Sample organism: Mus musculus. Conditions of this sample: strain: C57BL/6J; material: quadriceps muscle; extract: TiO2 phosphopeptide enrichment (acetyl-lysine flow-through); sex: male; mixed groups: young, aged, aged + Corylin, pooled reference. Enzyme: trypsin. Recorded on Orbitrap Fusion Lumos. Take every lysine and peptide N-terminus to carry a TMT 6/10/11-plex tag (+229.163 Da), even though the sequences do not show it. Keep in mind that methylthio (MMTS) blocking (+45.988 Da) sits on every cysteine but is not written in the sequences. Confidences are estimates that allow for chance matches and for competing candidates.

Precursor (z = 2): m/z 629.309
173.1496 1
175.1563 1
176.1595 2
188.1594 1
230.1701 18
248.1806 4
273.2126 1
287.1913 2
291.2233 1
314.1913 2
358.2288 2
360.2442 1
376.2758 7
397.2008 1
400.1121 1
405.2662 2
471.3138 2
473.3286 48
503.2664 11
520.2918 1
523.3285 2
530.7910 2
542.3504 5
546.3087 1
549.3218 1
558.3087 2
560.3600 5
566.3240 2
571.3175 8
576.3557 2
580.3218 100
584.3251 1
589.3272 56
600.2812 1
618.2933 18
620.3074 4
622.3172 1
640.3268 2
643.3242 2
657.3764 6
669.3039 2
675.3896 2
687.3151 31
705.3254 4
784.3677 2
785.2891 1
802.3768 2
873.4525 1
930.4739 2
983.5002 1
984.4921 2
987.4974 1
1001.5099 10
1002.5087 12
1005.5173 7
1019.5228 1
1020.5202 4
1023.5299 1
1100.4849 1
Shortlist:
1. GTDDS(ph)PK | 0.99
Modifications: phosphorylation on S5
Calculated mass: 1256.6055 Da
Share of listed intensity explained: 62%
Labelled peaks: 230.1701: tag ion; 287.1913: b1; 360.2442: a2; 376.2758: y1; 473.3286: y2; 503.2664: b3; 542.3504: y3-H3PO4; 580.3218: precursor-H3PO4++; 600.2812: b4-H2O; 618.2933: b4; 620.3074: precursor-H2O++; 622.3172: y3-H2O; 640.3268: y3; 657.3764: y4-H3PO4; 687.3151: b5-H3PO4; 784.3677: b6-H3PO4; 785.2891: b5; 873.4525: y6-H3PO4